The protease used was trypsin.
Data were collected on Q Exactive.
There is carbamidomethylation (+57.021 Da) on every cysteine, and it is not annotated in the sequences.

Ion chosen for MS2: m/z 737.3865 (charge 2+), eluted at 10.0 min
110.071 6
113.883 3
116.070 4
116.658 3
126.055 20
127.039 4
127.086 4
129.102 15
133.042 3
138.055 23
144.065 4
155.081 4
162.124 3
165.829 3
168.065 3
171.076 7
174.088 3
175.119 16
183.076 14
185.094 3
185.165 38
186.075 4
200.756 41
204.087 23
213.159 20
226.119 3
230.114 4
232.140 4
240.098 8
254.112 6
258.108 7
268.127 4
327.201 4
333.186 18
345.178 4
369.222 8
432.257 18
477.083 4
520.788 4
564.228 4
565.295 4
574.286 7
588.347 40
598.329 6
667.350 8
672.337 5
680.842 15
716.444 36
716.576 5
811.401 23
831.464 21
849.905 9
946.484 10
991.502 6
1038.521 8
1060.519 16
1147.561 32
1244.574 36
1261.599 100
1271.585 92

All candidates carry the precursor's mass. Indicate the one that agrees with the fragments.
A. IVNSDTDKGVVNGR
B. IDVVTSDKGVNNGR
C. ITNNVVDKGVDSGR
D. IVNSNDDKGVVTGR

Option D: IVNSNDDKGVVTGR.

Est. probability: 0.99
Peaks accounted for: 175.12 y1, 185.17 a2, 213.16 b2, 232.14 y2, 327.20 b3, 333.19 y3, 432.26 y4, 574.29 y11^2+, 588.35 y6, 672.34 y13-NH3^2+, 680.84 y13^2+, 716.44 y7, 831.46 y8, 946.48 y9, 1060.52 y10, 1147.56 y11, 1244.57 y12-NH3, 1261.60 y12